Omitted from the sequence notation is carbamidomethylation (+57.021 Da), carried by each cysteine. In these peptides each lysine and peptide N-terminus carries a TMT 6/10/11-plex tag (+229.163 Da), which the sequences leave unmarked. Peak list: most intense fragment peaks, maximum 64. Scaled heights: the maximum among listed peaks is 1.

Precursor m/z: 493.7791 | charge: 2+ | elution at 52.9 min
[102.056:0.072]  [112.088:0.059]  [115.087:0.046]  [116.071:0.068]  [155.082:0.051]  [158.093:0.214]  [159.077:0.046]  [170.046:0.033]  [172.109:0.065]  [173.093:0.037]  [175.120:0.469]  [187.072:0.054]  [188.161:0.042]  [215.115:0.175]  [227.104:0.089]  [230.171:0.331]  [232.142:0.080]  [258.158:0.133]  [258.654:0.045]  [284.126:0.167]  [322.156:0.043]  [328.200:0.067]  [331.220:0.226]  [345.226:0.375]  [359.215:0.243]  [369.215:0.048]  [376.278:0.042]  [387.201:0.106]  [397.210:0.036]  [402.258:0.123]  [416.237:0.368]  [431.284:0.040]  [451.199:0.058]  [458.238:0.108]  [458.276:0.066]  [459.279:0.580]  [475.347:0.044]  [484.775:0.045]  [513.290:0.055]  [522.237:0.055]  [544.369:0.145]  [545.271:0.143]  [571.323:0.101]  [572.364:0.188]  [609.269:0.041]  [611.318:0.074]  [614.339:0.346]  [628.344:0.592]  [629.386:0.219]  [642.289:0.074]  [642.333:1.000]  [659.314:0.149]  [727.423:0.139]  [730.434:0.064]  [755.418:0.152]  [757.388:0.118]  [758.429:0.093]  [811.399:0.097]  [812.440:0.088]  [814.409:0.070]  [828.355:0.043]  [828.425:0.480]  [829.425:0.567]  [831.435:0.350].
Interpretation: EGPEIGR
ID confidence: 0.99
Modifications: only the fixed ones
Formula: C39[13C]4H72N11[15N]O14
Theoretical neutral mass: 985.5395 Da
Explained intensity: 54%
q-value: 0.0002
Organism: Desulfitobacterium hafniense
Observed mass: 985.544 Da
Stretches of unproven order: none
Fragment ions: {"102.056": "imm(E)", "112.088": "imm(R-NH3)", "155.082": "int GP", "158.093": "y1-NH3", "175.120": "y1", "215.115": "y2-NH3", "227.104": "int PE", "230.171": "whole tag", "232.142": "y2", "284.126": "int GPE", "328.200": "y3-NH3", "331.220": "a1", "345.226": "y3", "359.215": "b1", "397.210": "int GPEI", "416.237": "b2", "484.775": "prec-H2O(2+)", "513.290": "b3", "571.323": "y5", "611.318": "y6-NH3", "614.339": "a4", "628.344": "y6", "642.333": "b4", "727.423": "a5", "755.418": "b5", "812.440": "b6"}

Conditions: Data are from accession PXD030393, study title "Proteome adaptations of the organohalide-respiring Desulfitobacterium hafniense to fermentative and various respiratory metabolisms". The sample was prepared from Desulfitobacterium hafniense DCB-2. Sample conditions: strain: DCB-2; material: cells; extract: OFF-Gel peptide fraction; fraction: 02. Cleaved with trypsin. Spectra were acquired by HCD fragmentation; the instrument was Orbitrap Fusion Lumos.